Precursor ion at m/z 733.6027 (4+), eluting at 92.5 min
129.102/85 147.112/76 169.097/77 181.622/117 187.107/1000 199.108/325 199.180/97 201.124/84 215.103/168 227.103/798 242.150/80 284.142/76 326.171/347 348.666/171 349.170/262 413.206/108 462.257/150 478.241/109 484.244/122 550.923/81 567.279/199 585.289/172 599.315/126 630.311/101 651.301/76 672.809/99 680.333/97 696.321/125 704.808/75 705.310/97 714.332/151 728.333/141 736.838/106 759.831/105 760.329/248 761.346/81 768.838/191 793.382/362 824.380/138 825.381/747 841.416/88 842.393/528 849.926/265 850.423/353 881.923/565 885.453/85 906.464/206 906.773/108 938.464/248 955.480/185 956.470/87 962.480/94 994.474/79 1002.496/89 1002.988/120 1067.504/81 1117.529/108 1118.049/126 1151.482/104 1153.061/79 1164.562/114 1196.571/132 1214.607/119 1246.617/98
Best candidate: DVPEVSATEQIILQEKEM(+15.99)M(+15.99)EHLSDK (high)
Modified residues: oxidation on M18 and oxidation on M19; Elemental formula: C123H203N31O47S2; Precursor error: -2.5 ppm; Intensity explained: 68%; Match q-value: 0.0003; Taxon: Arabidopsis thaliana
Ions assigned:
187.107: a2
227.103: internal-PE
825.381: y13++
881.923: y14++
793.382: y13-CH4SO++
850.423: y14-CH4SO++ isotope
326.171: internal-VPE
199.108: internal-PE-CO
849.926: y14-CH4SO++
349.170: y3
938.464: y15++
760.329: y12-NH3++
906.464: y15-CH4SO++
768.838: y12++
585.289: internal-PEVSAT
215.103: b2
462.257: y4
1196.571: y20++
599.315: y5
484.244: internal-PEVSA
413.206: internal-PEVS
1117.529: y18++
736.838: y12-CH4SO++
759.831: y12-H2O++
1151.482: y9
672.809: y11-CH4SO++
705.310: y11++ isotope
1002.496: y16++
129.102: y1-H2O
201.124: internal-LS
242.150: internal-QI
1153.061: y19++
147.112: y1
704.808: y11++

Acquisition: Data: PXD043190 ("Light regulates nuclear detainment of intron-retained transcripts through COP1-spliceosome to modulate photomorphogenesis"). Species sampled: Arabidopsis thaliana. Recorded for this sample: genotype: DCS2 overexpression (YFP tag); treatment: immunoprecipitation bait DCS2 (YFP tag). Proteins were proteolysed with trypsin. Instrument = Orbitrap Fusion; fragmentation = HCD.